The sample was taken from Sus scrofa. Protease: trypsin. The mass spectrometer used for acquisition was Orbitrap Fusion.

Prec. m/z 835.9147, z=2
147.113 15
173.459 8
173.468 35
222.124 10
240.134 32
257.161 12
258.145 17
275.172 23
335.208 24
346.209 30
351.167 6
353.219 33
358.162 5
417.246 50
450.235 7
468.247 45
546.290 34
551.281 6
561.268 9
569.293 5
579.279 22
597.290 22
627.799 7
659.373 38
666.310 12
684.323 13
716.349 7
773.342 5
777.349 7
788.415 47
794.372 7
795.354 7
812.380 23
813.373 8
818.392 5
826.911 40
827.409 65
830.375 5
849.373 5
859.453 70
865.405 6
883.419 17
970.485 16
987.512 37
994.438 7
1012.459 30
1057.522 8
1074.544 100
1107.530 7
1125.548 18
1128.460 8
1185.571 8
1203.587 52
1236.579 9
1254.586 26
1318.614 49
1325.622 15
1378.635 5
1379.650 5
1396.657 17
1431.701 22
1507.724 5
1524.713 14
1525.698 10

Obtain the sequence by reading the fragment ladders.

Precursor m/z 835.9147, charge 2+, neutral mass 1669.815 Da.

From the C-terminus, the y series, with water plus one proton (19.018) as its origin:
y1 147.113: +128.095 = K
y2 275.172: +128.059 = Q
y3 346.209: +71.037 = A
y4 417.246: +71.037 = A
y5 546.290: +129.044 = E
y6 659.373: +113.083 = L/I
y7 788.415: +129.042 = E
y8 859.453: +71.038 = A
y9 987.512: +128.059 = Q
y10 1074.544: +87.032 = S
y11 1203.587: +129.043 = E
y12 1318.614: +115.027 = D
y13 1431.701: +113.087 = L/I
Gap between the last y ion and the whole peptide (MH+): 239.12 = residues not identified by this step

The b-ion series, read from the N-terminus, with a start of 1.007 (one proton):
b? 240.134: +239.127 = residues not identified by this step
b? 353.219: +113.085 = L/I
b? 468.247: +115.028 = D
b? 597.290: +129.043 = E
b? 684.323: +87.033 = S
b? 812.380: +128.057 = Q
b? 883.419: +71.039 = A
b? 1012.459: +129.040 = E
b? 1125.548: +113.089 = L/I
b? 1254.586: +129.038 = E
b? 1325.622: +71.036 = A
b? 1396.657: +71.035 = A
b? 1524.713: +128.056 = Q
MH+ less water exceeds the last b ion by 128.10, corresponding to K

Combined: <239.127>LDESQAELEAAQK. These steps give only the mass of each gap. Leu and Ile weigh the same, so both are written L.

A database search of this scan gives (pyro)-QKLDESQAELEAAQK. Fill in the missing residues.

(pyro)-QK accounts for the 239.127 gap (calc. 239.127).
Calculated mass 1669.816 Da; observed 1669.815 Da.

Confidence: secure
Marked peaks: 147.113 y1 +K; 275.172 y2 +Q; 346.209 y3 +A; 417.246 y4 +A; 546.290 y5 +E; 659.373 y6 +L; 788.415 y7 +E; 859.453 y8 +A; 987.512 y9 +Q; 1074.544 y10 +S; 1203.587 y11 +E; 1318.614 y12 +D; 1431.701 y13 +L; 716.349 y13(2+); 240.134 b2 +(pyro)-QK; 353.219 b3 +L; 468.247 b4 +D; 597.290 b5 +E; 684.323 b6 +S; 812.380 b7 +Q; 883.419 b8 +A; 1012.459 b9 +E; 1125.548 b10 +L; 1254.586 b11 +E; 627.799 b11(2+); 1325.622 b12 +A; 1396.657 b13 +A; 1524.713 b14 +Q; 257.161 y2-H2O; 258.145 y2-NH3; 970.485 y9-NH3; 1057.522 y10-NH3; 1185.571 y11-H2O; 222.124 b2-H2O; 335.208 b3-H2O; 450.235 b4-H2O; 579.279 b5-H2O; 666.310 b6-H2O; 794.372 b7-H2O; 795.354 b7-NH3; 865.405 b8-H2O; 1107.530 b10-H2O; 1236.579 b11-H2O; 569.293 a5; 826.911 p-H2O(2+); 827.409 p-NH3(2+); 358.162 internal LDE